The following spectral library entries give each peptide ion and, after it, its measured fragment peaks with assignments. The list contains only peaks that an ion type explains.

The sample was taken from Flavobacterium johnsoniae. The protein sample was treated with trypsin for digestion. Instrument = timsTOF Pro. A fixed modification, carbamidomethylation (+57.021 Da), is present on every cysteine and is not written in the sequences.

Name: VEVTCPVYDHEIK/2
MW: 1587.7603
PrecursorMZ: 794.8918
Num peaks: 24
229.1160 12 b2+
262.0860 4 TC internal
328.1820 19 b3+
382.1370 12 DHE internal
429.2320 13 b4+
452.2290 6 y7++
526.3000 10 y4+
571.2600 10 b5-H2O+
589.2650 10 b5+
623.3030 6 y5-H2O+
631.2930 15 y10++
641.3170 10 y5+
671.8160 6 y11-H2O++
680.8390 18 y11++
745.3620 11 y12++
786.3700 10 parent-NH3++
804.3830 16 y6+
903.4590 5 y7+
982.5140 4 y8-H2O+
1000.5170 100 y8+
1160.5350 45 y9+
1261.5800 29 y10+
1360.6700 9 y11+
1442.6851 9 b12+
P(correct): 0.99